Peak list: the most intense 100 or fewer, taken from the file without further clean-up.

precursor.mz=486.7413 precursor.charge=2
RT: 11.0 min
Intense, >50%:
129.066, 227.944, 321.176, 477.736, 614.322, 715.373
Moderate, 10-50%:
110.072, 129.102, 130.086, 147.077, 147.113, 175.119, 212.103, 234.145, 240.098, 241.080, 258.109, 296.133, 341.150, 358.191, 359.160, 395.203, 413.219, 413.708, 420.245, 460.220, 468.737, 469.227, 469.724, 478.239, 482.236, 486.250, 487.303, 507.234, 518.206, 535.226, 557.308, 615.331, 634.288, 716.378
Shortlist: {"EQTGHVSSK": 0.99}
Mods: none
Formula: C39H65N13O16
Error: +0.8 ppm
Share of listed intensity explained: 67%
Observed mass: 971.468 Da
Cleavage: one end was not made by the enzyme
Order not fixed by the main ion series: E1-Q2
Explained peaks:
m/z 147.113: y(1) +K
m/z 234.145: y(2) +S
m/z 321.176: y(3) +S
m/z 420.245: y(4) +V
m/z 557.308: y(5) +H
m/z 614.322: y(6) +G
m/z 715.373: y(7) +T
m/z 358.191: y(7)^2
m/z 258.109: b(2) +EQ
m/z 359.160: b(3) +T
m/z 129.102: y(1)-H2O
m/z 130.086: y(1)-NH3
m/z 413.219: y(8)-H2O^2
m/z 413.708: y(8)-NH3^2
m/z 240.098: b(2)-H2O
m/z 241.080: b(2)-NH3
m/z 341.150: b(3)-H2O
m/z 535.226: b(5)-H2O
m/z 634.288: b(6)-H2O
m/z 477.736: precursor-H2O^2
m/z 296.133: int(TGH)
m/z 395.203: int(TGHV)
m/z 110.072: immonium H
m/z 478.239: precursor-H2O^2 iso1
m/z 615.331: y(6) iso1
m/z 716.378: y(7) iso1

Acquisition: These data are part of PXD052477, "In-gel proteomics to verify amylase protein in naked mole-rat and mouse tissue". Organisms in this study: Mus musculus and Heterocephalus glaber. Experimental condition: extract: in-gel tryptic digest. The digest was prepared with trypsin. Acquisition: HCD on Orbitrap Exploris 480.